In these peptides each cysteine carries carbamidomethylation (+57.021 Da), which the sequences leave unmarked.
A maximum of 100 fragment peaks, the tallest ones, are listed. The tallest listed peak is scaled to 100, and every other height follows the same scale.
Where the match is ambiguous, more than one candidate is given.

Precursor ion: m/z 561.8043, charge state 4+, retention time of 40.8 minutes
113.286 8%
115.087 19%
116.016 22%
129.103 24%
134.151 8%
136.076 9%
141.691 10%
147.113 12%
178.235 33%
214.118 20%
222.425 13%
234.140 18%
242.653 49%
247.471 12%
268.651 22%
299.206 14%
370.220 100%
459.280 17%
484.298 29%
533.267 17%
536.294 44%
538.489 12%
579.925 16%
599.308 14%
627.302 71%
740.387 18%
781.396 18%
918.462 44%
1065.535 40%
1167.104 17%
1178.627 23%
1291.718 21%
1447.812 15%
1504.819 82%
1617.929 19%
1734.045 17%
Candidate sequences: {"RVNPCIGGVILFHETLYQK": 0.99}
Calculated mass: 2243.1885 Da
Mass error: -0.2 ppm
Intensity explained: 61%
Bond coverage: 11 of 18
Measured neutral mass: 2243.188 Da
Peptide ends: one end was not made by the enzyme
Residues whose order the peaks leave open: R1-N3, G8-V9, E14-Q18
Peak annotations: b3 (370.220) | y13 (1504.819) | b5 (627.302) | y7 (918.462) | y8 (1065.535) | y1-H2O (129.103) | y9 (1178.627) | y10 (1291.718) | int(VN) (214.118) | y14 (1617.929) | y6 (781.396) | b6 (740.387) | b4++ (234.140) | y8++ (533.267) | y12 (1447.812) | a5 (599.308) | y1 (147.113) | immonium Y (136.076)

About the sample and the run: Conditions of this sample: material: aldolase protein. Enzyme: trypsin. For these spectra the fragmentation method was HCD.